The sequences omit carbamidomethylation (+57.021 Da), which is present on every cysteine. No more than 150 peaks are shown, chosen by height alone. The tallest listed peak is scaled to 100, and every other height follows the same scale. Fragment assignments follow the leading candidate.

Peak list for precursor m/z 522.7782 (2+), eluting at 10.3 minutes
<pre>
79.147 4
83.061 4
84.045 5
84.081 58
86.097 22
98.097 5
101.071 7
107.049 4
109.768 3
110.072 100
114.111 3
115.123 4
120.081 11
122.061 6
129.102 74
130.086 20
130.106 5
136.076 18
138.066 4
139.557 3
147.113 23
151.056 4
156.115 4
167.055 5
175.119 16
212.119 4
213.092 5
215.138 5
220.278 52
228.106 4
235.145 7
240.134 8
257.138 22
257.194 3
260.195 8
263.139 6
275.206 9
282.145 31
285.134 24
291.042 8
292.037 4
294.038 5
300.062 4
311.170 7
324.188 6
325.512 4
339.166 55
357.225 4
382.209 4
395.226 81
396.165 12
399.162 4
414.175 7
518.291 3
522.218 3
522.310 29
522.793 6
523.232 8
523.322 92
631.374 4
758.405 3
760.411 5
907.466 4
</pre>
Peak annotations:
84.045 immonium E-H2O
84.081 immonium K-NH3
86.097 immonium L/I
110.072 immonium H
120.081 immonium F
129.102 y1-H2O
130.086 y1-NH3
130.106 y1-H2O isotope
147.113 y1
257.138 a2
257.194 y2-H2O
275.206 y2
285.134 b2
396.165 b3-H2O
414.175 b3
518.291 y5
631.374 y6
760.411 y7
Best hit: HFELGGEKK - very high
Mods: none
Chemical formula: C47H73N13O14
Monoisotopic mass: 1043.5400 Da
Precursor mass error: +1.8 ppm
Bond coverage: 5 of 8
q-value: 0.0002
Source protein: Large ribosomal subunit protein eL42A (RPL42A, P0CX27)
Species: Saccharomyces cerevisiae
Neutral mass: 1043.542 Da

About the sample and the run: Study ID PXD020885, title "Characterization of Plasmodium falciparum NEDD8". The material is from Saccharomyces cerevisiae. Conditions of this sample: strain: BY4741; material: anti-HA immunoprecipitate of cell lysate; genotype: rub1 deletion expressing HA-tagged P. falciparum NEDD8; treatment: anti-HA immunoprecipitation; medium: YPD; extract: in-gel tryptic digest. Enzyme used for proteolysis: trypsin. MS2 spectra: HCD, acquired on Q Exactive HF.